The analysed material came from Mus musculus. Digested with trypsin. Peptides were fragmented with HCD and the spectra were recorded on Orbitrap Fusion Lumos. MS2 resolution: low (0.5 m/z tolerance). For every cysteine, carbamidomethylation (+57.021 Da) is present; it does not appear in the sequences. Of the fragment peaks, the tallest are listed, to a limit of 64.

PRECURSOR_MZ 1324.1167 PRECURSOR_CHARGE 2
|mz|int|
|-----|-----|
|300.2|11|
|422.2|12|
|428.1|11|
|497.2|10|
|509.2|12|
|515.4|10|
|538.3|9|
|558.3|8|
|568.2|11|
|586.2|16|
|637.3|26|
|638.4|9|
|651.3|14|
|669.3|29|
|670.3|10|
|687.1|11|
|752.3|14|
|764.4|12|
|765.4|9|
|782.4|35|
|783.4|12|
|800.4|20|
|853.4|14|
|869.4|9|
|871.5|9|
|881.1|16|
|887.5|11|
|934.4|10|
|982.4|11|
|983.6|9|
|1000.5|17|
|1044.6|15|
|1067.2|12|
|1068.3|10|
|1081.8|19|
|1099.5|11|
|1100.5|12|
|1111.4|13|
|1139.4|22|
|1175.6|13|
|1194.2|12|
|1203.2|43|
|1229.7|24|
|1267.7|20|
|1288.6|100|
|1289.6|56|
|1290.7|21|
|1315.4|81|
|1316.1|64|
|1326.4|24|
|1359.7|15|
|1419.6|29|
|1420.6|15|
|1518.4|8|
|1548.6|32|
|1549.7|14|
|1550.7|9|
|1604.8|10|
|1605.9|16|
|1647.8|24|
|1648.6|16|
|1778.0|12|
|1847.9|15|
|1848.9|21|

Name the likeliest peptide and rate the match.
1. LEGAGSATIAEVEMPFYEDKSGMSK [almost certain]

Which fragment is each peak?
1288.6 y11
1315.4 prec-18^2+
1289.6 y11 M+1
1203.2 y23^2+
782.4 b9-18
1548.6 y13
1419.6 y12
669.3 b8-18
637.3 y6
1647.8 y14
1848.9 y16 M+1
1267.7 y24^2+
800.4 b9
1000.5 b11
586.2 b7
1648.6 y14 M+1
1847.9 y16
1420.6 y12 M+1
1044.6 y9
1359.7 b14
853.4 b10-18
752.3 y7
1549.7 y13 M+1
1067.2 y19^2+
783.4 b9-18 M+1
422.2 y4
509.2 y5
1194.2 y23-18^2+
568.2 b7-18
982.4 b11-18
1099.5 b12
428.1 b5
300.2 b3
497.2 b6-18
670.3 b8-18 M+1
871.5 b10
638.4 y6 M+1
558.3 a7

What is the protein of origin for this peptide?
Microtubule-associated protein 2 (Map2, P20357), residues 545 to 569.

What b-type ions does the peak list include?
b3, b5, b7, b9, b10, b11, b12 and b14.